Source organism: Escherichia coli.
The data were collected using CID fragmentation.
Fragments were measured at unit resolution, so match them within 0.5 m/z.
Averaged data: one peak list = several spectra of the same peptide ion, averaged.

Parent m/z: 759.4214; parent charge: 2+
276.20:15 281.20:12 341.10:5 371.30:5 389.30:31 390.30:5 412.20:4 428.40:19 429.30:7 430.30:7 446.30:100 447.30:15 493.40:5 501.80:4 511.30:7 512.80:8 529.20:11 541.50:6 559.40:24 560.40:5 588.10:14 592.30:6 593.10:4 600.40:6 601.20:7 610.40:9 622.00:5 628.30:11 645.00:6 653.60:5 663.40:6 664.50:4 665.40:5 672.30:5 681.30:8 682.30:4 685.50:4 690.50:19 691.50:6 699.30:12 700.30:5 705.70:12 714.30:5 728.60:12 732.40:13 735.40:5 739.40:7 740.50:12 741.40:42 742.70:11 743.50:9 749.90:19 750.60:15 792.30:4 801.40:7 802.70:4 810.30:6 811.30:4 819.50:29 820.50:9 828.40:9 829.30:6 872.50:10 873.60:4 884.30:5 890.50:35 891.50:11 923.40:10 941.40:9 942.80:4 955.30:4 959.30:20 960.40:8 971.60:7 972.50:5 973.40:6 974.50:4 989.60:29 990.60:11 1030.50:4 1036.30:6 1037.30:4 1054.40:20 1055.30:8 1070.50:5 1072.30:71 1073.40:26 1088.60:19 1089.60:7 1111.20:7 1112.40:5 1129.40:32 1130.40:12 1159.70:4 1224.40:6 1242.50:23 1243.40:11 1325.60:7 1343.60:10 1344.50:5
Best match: VASTAVVAEMLGLTR
Certainty: confident, 99%
Modifications: none
Chemical formula: C65H116N18O21S
Bond coverage: 11 of 14
Source protein: 2-methylcitrate dehydratase (prpD, P77243)
Position in protein: 177-191
Residues the ladder does not order: V1-T4
Explained peaks: 276.20 = y2 | 371.30 = y3-H2O | 389.30 = y3 | 390.30 = y3 iso1 | 412.20 = b5-H2O | 430.30 = b5 | 446.30 = y4 | 447.30 = y4 iso1 | 511.30 = b6-H2O | 529.20 = b6 | 559.40 = y5 | 560.40 = y5 iso1 | 600.40 = a7 | 610.40 = b7-H2O | 628.30 = b7 | 690.50 = y6 | 691.50 = y6 iso1 | 699.30 = b8 | 700.30 = b8 iso1 | 750.60 = p-H2O^2 | 801.40 = y7-H2O | 819.50 = y7 | 820.50 = y7 iso1 | 828.40 = b9 | 829.30 = b9 iso1 | 872.50 = y8-H2O | 873.60 = y8-H2O iso1 | 890.50 = y8 | 891.50 = y8 iso1 | 971.60 = y9-H2O | 989.60 = y9 | 990.60 = y9 iso1 | 1088.60 = y10 | 1089.60 = y10 iso1 | 1159.70 = y11 | 1343.60 = b14 | 1344.50 = b14 iso1